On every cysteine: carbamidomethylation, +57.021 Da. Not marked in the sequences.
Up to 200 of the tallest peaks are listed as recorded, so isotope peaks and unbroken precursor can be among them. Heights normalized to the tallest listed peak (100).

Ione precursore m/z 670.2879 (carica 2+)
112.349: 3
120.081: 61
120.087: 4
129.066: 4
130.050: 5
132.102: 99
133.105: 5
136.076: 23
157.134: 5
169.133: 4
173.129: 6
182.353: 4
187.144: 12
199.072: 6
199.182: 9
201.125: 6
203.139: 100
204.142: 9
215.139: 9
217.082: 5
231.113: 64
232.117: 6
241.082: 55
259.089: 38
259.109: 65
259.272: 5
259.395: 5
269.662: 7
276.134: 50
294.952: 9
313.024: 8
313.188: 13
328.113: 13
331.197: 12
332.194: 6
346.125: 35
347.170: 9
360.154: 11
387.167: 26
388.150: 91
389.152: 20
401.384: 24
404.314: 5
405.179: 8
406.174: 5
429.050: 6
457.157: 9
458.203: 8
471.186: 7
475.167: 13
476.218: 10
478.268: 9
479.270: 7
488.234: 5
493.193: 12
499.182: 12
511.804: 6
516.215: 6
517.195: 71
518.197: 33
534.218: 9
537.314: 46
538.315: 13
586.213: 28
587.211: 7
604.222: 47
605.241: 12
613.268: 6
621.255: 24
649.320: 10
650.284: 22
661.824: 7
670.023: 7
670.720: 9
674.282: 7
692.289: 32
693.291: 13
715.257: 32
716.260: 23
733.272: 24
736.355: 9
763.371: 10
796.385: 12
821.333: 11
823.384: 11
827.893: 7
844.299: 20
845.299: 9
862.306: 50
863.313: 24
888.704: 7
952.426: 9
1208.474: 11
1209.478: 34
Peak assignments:
132.102  y1+ +L
203.139  y2+ +A
331.197  y3+ +Q
478.268  y4+ +F
736.355  y6+ +EE
823.384  y7+ +S
952.426  y8+ +E
259.109  b2+ +[-17.0265]-QF
388.150  b3+ +E
517.195  b4+ +E
604.222  b5+ +S
733.272  b6+ +E
862.306  b7+ +E
1208.474  b10+ +FQA
313.188  y3-H2O+
499.182  b4-H2O+
586.213  b5-H2O+
715.257  b6-H2O+
844.299  b7-H2O+
231.113  a2+
360.154  a3+
199.072  ES-H2O internal
217.082  ES internal
276.134  FQ internal
328.113  EES-H2O internal
346.125  EES internal
347.170  FQA internal
387.167  EFQ-H2O internal
405.179  EFQ internal
475.167  EESE internal
493.193  FEES internal
534.218  EEFQ internal
120.081  imm F
133.105  y1+ isotope
204.142  y2+ isotope
232.117  a2+ isotope
389.152  b3+ isotope
518.197  b4+ isotope
587.211  b5-H2O+ isotope
716.260  b6-H2O+ isotope
845.299  b7-H2O+ isotope
863.313  b7+ isotope
Best match: [-17.0265]-QFEESEEFQAL (confidence 0.99)
PTMs: cyclisation to pyroglutamate on the N-terminus | Calculated monoisotopic mass: 1338.5616 Da | Explained intensity: 66% | Bonds covered: 9 of 10 | Protein's organism: Homo sapiens

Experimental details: The origin of the sample is Homo sapiens. Note that fragmentation was by HCD.